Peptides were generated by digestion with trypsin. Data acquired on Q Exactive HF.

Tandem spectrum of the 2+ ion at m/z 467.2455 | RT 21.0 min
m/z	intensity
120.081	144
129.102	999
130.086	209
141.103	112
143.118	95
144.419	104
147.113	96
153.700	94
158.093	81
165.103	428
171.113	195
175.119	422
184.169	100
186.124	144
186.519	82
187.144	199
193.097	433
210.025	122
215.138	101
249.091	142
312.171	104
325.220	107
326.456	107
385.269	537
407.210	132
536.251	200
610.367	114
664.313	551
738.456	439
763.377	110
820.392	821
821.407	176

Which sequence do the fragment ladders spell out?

A precursor at m/z 467.2455 with charge 2+ means a neutral mass of 932.476 Da.

Stepping through the y ions from the C-terminus, beginning from water plus a proton (19.018):
y1 175.119: +156.101 = R
y3 407.210: +232.091 = a gap, perhaps M + T
y4 536.251: +129.041 = E
y5 664.313: +128.062 = Q
y6 763.377: +99.064 = V
y7 820.392: +57.015 = G
Step from the last y ion to MH+: 113.09 = L/I

Reading, N- to C-terminus: LGVQE(232.091 Da)R (unresolved stretches are given as masses). I and L are not distinguished.

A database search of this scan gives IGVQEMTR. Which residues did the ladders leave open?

- MT: calculated 232.088, observed 232.091
Total: 932.475 Da calculated, 932.476 Da from the precursor.

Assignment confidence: very strong
Ion assignments:
- y(1) +R, 175.119
- y(3) +MT, 407.210
- y(4) +E, 536.251
- y(5) +Q, 664.313
- y(6) +V, 763.377
- y(7) +G, 820.392
- b(2) +IG, 171.113
- y(1)-NH3, 158.093
- a(2), 143.118